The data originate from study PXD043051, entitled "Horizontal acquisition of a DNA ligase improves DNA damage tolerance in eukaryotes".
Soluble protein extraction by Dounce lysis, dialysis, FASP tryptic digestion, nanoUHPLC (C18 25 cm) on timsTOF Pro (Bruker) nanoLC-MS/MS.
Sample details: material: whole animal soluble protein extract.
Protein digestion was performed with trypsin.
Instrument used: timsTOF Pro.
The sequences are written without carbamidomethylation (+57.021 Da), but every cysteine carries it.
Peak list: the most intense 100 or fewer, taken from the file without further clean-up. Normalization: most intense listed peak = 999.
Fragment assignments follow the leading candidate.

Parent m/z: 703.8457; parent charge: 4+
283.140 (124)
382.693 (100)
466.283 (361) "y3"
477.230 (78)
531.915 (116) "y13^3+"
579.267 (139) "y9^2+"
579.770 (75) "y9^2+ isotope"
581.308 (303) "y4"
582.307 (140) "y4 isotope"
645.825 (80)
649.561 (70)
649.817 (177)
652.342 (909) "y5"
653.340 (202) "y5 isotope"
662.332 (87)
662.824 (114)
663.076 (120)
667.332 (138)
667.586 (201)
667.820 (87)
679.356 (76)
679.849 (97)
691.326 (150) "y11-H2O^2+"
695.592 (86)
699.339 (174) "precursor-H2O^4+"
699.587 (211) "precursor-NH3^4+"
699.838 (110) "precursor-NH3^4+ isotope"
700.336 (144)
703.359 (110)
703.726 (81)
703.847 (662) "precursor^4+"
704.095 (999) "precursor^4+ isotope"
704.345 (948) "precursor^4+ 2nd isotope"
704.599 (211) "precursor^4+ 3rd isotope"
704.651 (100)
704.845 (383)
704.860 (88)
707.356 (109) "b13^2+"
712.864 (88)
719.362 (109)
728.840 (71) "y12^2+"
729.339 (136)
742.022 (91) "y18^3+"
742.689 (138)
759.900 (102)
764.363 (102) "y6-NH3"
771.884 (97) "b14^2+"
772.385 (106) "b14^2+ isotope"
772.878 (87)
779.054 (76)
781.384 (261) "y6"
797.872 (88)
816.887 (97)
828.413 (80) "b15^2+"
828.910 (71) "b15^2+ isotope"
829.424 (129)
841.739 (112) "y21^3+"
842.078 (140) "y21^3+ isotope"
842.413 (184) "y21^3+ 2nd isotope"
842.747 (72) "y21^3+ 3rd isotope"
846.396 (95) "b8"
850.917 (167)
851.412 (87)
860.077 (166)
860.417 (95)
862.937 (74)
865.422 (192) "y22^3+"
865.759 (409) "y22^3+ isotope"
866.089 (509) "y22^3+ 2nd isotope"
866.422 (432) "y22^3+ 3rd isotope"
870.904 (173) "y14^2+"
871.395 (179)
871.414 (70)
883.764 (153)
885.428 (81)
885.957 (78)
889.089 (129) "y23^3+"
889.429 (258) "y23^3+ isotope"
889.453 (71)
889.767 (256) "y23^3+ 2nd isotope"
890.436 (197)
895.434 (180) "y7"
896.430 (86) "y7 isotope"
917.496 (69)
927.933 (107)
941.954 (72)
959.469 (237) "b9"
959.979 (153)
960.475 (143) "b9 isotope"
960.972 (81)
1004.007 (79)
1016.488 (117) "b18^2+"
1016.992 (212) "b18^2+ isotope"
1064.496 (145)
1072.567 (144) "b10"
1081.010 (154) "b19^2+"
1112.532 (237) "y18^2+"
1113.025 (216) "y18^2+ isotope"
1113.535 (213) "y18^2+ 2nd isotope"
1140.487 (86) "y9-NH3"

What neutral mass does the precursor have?
A neutral mass of 2811.354 Da follows from (m/z − 1.00728) × 4.

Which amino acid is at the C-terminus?
R = arginine.

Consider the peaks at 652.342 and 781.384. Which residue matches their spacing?
Taking the difference yields 129.042, in agreement with glutamate (E), residue mass 129.043.

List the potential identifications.
FAAGNKPCLIFHGELFDNEADYKR, high

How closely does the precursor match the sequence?
The m/z should be 703.8432 in theory, so the error is +3.5 ppm.

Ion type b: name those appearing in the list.
b8, b9, b10, b13, b14, b15, b18 and b19.

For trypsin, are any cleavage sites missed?
Count: 1. Location: after K23.